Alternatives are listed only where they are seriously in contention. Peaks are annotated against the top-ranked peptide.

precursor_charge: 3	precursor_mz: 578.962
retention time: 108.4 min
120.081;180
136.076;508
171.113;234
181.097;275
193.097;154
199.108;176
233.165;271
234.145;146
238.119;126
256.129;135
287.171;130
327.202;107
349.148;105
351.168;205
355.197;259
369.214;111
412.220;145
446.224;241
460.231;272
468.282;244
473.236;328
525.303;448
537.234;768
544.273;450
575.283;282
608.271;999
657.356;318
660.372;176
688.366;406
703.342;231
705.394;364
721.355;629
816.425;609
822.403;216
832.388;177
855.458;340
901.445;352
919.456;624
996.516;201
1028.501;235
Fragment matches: y3 +M(ox)GK (351.17) | y5 +GE (537.23) | y6 +A (608.27) | y7 +L (721.36) | y8 +T (822.40) | y9 +P (919.46) | y9++ (460.23) | b4 (369.21) | b5 +V (468.28) | b6 +G (525.30) | b7 +Y (688.37) | b8 +Q (816.43) | y3-CH4SO (287.17) | y5-CH4SO (473.24) | y6-CH4SO (544.27) | y7-CH4SO (657.36) | y7-H2O (703.34) | y9-CH4SO (855.46) | y9-H2O (901.45) | b10-H2O (996.52) | a7 (660.37) | int AV (171.11) | int PT-H2O (181.10) | int PT (199.11) | int PSA-H2O (238.12) | int PSA (256.13) | int GYQ (349.15) | int PSAV (355.20) | int PSAVG (412.22) | int PSAVGY (575.28) | Y immonium (136.08)
First choice: IPSAVGYQPTLAGEM(ox)GK (prob. 98%)
Elemental formula: C76H123N19O25S | Theoretical neutral mass: 1733.8658 Da | Share of listed intensity explained: 85% | Backbone bonds with an ion: 10 of 16 | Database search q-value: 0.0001 | Protein: ATP synthase subunit beta (atpD, P55988) | Observed mass: 1733.864 Da | Order taken from the database: I1-A4, G13-E14, M15-K17

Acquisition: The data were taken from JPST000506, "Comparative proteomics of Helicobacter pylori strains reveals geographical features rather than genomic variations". Sample conditions: organism: Helicobacter pylori. The digest was prepared with trypsin.